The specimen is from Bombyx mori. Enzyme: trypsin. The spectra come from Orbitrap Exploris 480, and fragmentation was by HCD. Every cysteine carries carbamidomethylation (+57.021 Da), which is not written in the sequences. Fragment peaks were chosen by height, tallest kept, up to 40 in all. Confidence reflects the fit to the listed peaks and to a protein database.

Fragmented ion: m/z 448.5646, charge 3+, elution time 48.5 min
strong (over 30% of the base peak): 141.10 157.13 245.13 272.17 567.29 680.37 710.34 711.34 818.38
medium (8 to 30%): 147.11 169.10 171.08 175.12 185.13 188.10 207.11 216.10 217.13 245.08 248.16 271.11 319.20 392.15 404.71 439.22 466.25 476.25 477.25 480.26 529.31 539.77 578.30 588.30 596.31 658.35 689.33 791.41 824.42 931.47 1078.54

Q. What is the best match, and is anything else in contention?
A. PAPFICEKEPR
Assignment confidence: 99%
Other contenders: nothing close

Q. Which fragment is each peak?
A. 141.10 a2; 169.10 b2; 175.12 y1; 272.17 y2; 529.31 y4; 539.77 y8²⁺; 588.30 y9²⁺; 658.35 y5; 818.38 y6; 931.47 y7; 1078.54 y8

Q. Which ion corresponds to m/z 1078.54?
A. That's y8 at m/z 1078.54, in other words the last 8 residues (FICEKEPR), charge 1+.

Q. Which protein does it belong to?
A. C-type lectin 10 (100329157, D2X2F6), residues 295 to 305 (other genes whose proteins hold it: 3).

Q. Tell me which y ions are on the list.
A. y1, y2, y4, y5, y6, y7, y8 and y9.